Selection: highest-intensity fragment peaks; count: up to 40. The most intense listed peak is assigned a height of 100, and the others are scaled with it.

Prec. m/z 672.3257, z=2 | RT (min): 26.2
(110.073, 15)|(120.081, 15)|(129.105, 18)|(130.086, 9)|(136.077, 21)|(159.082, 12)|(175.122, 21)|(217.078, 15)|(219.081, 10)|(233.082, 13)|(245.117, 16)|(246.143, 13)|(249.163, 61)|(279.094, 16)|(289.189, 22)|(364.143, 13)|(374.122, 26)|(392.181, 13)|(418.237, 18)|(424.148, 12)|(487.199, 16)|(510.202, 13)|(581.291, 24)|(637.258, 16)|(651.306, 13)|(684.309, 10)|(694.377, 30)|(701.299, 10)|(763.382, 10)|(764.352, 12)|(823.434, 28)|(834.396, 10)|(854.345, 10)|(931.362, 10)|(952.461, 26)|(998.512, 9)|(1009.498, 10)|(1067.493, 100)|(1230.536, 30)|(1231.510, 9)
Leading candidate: LYDEELYEAAK
Confidence in the match: strong
Molecular formula: C61H90N12O22 | Calculated monoisotopic mass: 1342.6293 Da | Intensity explained: 54% | Backbone bonds with an ion: 8 of 10 | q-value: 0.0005 | Precursor neutral mass: 1342.637 Da | Residues the ladder does not order: A9-K11
Fragment annotation: y1-NH3 130.086, imm(Y) 136.077, a2 249.163, y3 289.189, internal DEE 374.122, b3 392.181, y4 418.237, y5 581.291, y6 694.377, y7 823.434, y8 952.461, y9 1067.493, y10 1230.536

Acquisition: Embryos from imbibed half-grains were extracted in 8 M urea, digested with Lys-C and trypsin, and SDB-XC desalted. Phosphopeptides were enriched by HAMMOC titania tips and analysed by LC-MS/MS on a TripleTOF 5600. Sample conditions: organism: Hordeum vulgare; strain: Golden Promise; material: embryo; extract: phosphopeptide enrichment (HAMMOC, titania). The digest was prepared with trypsin. The peptides were measured on TripleTOF 5600.